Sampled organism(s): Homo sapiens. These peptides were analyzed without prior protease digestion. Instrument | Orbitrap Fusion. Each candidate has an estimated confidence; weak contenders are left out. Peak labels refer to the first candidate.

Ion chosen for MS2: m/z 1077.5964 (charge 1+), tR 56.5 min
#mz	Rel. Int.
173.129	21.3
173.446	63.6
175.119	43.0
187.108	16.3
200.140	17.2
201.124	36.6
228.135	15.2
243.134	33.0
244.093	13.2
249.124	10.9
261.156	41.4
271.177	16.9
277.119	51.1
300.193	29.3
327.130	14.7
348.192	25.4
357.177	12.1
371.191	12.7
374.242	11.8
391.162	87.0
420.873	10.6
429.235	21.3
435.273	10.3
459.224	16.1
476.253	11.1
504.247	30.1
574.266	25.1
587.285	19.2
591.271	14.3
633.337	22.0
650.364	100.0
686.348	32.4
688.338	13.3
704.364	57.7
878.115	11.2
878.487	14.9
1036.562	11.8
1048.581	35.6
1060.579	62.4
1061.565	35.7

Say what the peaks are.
[(261.156, "y2 +NK"), (374.242, "y3 +I"), (201.124, "b2 +TV"), (348.192, "b3 +F"), (591.271, "b5 +EN"), (704.364, "b6 +L"), (459.224, "b4-H2O"), (686.348, "b6-H2O"), (173.129, "a2"), (1060.579, "prec-NH3"), (357.177, "int ENL"), (391.162, "int FEN"), (504.247, "int FENL")]

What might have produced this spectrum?
TVFENLINK
Estimated confidence: 99%

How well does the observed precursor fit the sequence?
Calculated m/z: 1077.5939; error: +2.3 ppm.